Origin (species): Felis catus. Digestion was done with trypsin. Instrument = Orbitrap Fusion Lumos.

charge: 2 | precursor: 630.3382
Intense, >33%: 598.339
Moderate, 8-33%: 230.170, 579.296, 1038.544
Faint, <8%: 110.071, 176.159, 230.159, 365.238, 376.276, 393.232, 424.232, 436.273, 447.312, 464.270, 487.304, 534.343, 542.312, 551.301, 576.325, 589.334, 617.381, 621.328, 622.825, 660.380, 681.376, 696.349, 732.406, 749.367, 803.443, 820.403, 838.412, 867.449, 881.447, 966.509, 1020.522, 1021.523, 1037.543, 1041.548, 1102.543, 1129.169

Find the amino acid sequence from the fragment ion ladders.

The neutral mass calculated from the precursor m/z 630.3382 and charge 2+ is 1258.662 Da.

y series read C-terminus first; origin at water plus a proton (19.018):
y1 376.276: +357.258 = K(+229.16)
y2 447.312: +71.036 = A
y3 534.343: +87.031 = S
y4 681.376: +147.033 = M(+15.99)
y? 867.449: +186.073 = tentatively W, or A + D, or E + G, order unknown
MH+ - last y ion: 392.22 = Y with the terminal +229.16

b-ion ladder, read starting at the N-terminus, from a single proton (1.007):
b1 393.232: +392.225 = Y with the terminal +229.16
b2 464.270: +71.038 = A
b3 579.296: +115.026 = D

The peptide that matches is (tmt)-YADM(ox)SAK(tmt), with a calculated mass of 1258.663 Da.

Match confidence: 0.99
Peak identities: 376.276 is y1; 447.312 is y2; 534.343 is y3; 681.376 is y4; 867.449 is y6; 393.232 is b1; 464.270 is b2; 579.296 is b3; 617.381 is y4-CH4SO; 732.406 is y5-CH4SO; 803.443 is y6-CH4SO; 749.367 is b5-CH4SO; 820.403 is b6-CH4SO; 365.238 is a1; 436.273 is a2; 551.301 is a3; 598.339 is precursor-CH4SO^2+; 621.328 is precursor-H2O^2+; 230.170 is intact tag